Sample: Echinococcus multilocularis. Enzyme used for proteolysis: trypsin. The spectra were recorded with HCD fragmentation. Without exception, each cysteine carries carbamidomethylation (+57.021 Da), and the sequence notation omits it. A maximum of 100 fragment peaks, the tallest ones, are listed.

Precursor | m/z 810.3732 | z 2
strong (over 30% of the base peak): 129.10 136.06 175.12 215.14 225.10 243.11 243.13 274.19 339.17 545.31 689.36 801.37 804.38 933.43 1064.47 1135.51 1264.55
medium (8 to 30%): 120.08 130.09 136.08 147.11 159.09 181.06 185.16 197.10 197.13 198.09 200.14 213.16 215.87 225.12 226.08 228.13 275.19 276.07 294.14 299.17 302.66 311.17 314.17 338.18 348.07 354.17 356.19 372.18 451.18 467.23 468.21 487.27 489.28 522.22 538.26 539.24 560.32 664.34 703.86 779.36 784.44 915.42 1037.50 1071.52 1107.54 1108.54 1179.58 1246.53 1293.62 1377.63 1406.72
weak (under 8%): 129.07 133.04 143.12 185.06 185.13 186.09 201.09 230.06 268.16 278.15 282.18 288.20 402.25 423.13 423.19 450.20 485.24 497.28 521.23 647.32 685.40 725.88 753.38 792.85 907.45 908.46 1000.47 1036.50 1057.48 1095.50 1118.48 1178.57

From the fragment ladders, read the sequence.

Precursor (2+) at m/z 810.3732: neutral mass 1618.732 Da.

y series read C-terminus first; origin at water plus a proton (19.018):
y1 175.12: +156.10 = R
y2 288.20: +113.08 = L/I
y3 402.25: +114.05 = N
y4 489.28: +87.03 = S
y5 560.32: +71.04 = A
y6 689.36: +129.04 = E
y7 804.38: +115.02 = D
y8 933.43: +129.05 = E
y9 1064.47: +131.04 = M
y10 1135.51: +71.04 = A
y11 1264.55: +129.04 = E
y12 1377.63: +113.08 = L/I
From the final y ion to the whole peptide (MH+): 242.11 = possibly E + L/I, or N + Q (order not shown)

Start at 1.007 (a proton) and follow the b series from the N-terminus:
b2 243.11: +242.10 = possibly N + Q (order not shown)
b3 356.19: +113.08 = L/I
b4 485.24: +129.05 = E

Putting the steps together: [gap 242.10]LEAMEDEASNLR. This is not a full sequence. Mass does not tell L from I, so L stands for either.

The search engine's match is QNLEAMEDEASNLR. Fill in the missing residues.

242.10 Da is QN, whose residues add up to 242.102.
The peptide's calculated mass is 1618.726 Da.

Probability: 0.99
Assignments:
175.12  y1
200.14  int NL-CO
201.09  int EA
215.14  int LE-CO
225.10  b2-H2O
225.12  int LE-H2O
226.08  b2-NH3
228.13  int NL
243.11  b2
243.13  int LE
288.20  y2
314.17  int LEA
338.18  b3-H2O
339.17  b3-NH3
356.19  b3
402.25  y3
467.23  b4-H2O
468.21  b4-NH3
485.24  b4
489.28  y4
538.26  b5-H2O
539.24  b5-NH3
560.32  y5
689.36  y6
801.37  precursor-H2O 2+
804.38  y7
915.42  y8-H2O
933.43  y8
1064.47  y9
1118.48  y10-NH3
1135.51  y10
1246.53  y11-H2O
1264.55  y11
1377.63  y12